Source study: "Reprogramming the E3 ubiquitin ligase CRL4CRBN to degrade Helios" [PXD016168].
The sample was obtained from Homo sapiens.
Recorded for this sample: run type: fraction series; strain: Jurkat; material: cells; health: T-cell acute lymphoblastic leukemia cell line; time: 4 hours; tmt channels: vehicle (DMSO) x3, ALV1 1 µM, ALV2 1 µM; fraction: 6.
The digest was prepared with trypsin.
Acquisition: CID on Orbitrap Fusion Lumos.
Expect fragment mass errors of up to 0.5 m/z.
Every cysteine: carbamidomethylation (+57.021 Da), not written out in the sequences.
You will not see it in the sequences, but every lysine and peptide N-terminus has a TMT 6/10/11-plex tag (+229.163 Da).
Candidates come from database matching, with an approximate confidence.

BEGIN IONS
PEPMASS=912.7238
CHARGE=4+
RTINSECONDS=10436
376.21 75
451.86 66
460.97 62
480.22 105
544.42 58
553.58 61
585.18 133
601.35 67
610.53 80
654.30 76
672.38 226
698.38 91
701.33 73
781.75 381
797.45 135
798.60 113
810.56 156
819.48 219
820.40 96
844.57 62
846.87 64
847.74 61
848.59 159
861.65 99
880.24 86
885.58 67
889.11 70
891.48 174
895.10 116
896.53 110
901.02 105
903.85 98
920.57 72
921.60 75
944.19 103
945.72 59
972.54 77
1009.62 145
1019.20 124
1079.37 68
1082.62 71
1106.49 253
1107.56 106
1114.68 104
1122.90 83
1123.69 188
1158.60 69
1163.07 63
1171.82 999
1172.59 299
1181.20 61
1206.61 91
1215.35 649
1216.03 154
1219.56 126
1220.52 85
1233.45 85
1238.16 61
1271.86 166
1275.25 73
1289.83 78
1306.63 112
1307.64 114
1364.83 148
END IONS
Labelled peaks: y(19)++ 1171.82, y(20)++ 1215.35, y(19)+++ 781.75, b(9)+ 1106.49, b(5)+ 672.38, b(6)+ 819.48, y(22)+++ 891.48, y(21)++ 1271.86, y(20)+++ 810.56, y(23)++ 1364.83, y(7)+ 797.45, y(5)+ 585.18, b(10)+ 1219.56, b(11)+ M+1 1307.64, b(11)+ 1306.63, y(8)+ 896.53, b(9)+ M+1 1107.56, b(6)+ M+1 820.40, y(6)+ 698.38, b(20)++ 1233.45, b(10)+ M+1 1220.52, y(18)++ 1122.90, b(10)++ 610.53, y(15)++ 972.54, b(5)-H2O+ 654.30, b(7)+ 920.57, y(9)+ 1082.62, b(4)+ 601.35, b(3)+ 544.42
Sequences that fit:
1) VTNGAFTGEISPGMIKDCGATWVVLGHSER (confidence 0.99)
Modified residues: only the fixed ones; Error: +0.5 ppm; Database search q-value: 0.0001; Species: Homo sapiens; Measured neutral mass: 3646.866 Da